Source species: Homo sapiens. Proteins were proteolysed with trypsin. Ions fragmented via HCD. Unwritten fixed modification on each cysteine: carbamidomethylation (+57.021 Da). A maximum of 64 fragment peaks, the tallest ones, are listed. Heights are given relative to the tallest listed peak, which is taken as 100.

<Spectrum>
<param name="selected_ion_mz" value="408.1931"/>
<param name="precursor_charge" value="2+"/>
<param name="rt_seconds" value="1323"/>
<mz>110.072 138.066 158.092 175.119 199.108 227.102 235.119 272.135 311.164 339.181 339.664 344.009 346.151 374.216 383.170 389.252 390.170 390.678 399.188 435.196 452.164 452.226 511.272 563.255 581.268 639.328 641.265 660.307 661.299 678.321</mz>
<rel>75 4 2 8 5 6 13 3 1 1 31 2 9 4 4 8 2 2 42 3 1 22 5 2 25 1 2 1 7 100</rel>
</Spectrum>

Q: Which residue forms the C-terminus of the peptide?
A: The residue is arginine (R).

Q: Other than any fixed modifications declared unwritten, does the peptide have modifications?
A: No, none to report.

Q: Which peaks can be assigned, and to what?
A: 175.12 -> y1, 452.23 -> y3, 581.27 -> y4, 678.32 -> y5, 339.66 -> y5²⁺, 235.12 -> b2, 641.27 -> b5, 158.09 -> y1-NH3, 272.14 -> y2-NH3, 435.20 -> y3-NH3, 563.26 -> y4-H2O, 660.31 -> y5-H2O, 661.30 -> y5-NH3, 346.15 -> b3-H2O, 399.19 -> parent-H2O²⁺, 199.11 -> internal PE-CO, 227.10 -> internal PE, 110.07 -> Imm-H

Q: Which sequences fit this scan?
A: HPEYNR (prob. 95%)